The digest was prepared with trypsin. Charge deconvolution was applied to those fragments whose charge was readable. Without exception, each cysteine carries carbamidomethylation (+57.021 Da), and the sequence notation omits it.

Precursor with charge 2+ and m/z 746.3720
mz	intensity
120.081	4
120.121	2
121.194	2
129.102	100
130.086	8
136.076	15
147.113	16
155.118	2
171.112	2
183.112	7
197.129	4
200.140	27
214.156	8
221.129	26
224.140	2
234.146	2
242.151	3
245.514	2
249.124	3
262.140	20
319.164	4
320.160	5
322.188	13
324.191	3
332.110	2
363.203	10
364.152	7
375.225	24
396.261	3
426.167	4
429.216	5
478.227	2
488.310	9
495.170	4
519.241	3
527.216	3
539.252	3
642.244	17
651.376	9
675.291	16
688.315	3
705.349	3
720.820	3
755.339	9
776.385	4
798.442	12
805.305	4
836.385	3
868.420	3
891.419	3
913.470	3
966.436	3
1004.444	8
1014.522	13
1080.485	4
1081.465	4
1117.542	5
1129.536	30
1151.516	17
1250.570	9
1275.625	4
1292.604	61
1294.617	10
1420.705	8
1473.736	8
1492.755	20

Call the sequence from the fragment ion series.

Precursor record: m/z 746.3720 | charge 2+ | neutral mass 1490.729 Da.

Here is the y series, read from the C-terminus and starting from water plus a proton (19.018):
y1 147.113: +128.095 = K
y2 262.140: +115.027 = D
y3 375.225: +113.085 = L/I
y4 488.310: +113.085 = L/I
y5 651.376: +163.066 = Y
y6 798.442: +147.066 = F
y7 913.470: +115.028 = D
y8 1014.522: +101.052 = T
y9 1129.536: +115.014 = D
y10 1292.604: +163.068 = Y
y11 1420.705: +128.101 = K
Going from the last y ion to the whole peptide (MH+): 71.03 = A

b series, reading in from the N-terminus, initial value a proton (1.007):
b2 200.140: +199.133 = a gap consistent with A + K
b3 363.203: +163.063 = Y
b4 478.227: +115.024 = D
b? 1004.444: +526.217 = an unresolved gap
b? 1117.542: +113.098 = L/I
End of the b ladder to MH+ - H2O: 356.18 = an unresolved gap

Peptide match AKYDTDFYILDK; calc. mass 1490.729 Da. The mass differences alone cannot distinguish L from I.

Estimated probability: 0.99
Fragment ions: 120.081: F immonium | 129.102: y1-H2O | 130.086: y1-NH3 | 136.076: Y immonium | 147.113: y1 | 183.112: b2-NH3 | 200.140: b2 | 262.140: y2 | 332.110: int. DTD | 363.203: b3 | 364.152: int. TDF | 375.225: y3 | 426.167: int. DFY | 478.227: b4 | 488.310: y4 | 495.170: int. YDTD | 527.216: int. TDFY | 539.252: int. DFYI | 651.376: y5 | 798.442: y6 | 913.470: y7 | 1004.444: b8 | 1014.522: y8 | 1117.542: b9 | 1129.536: y9 | 1292.604: y10 | 1420.705: y11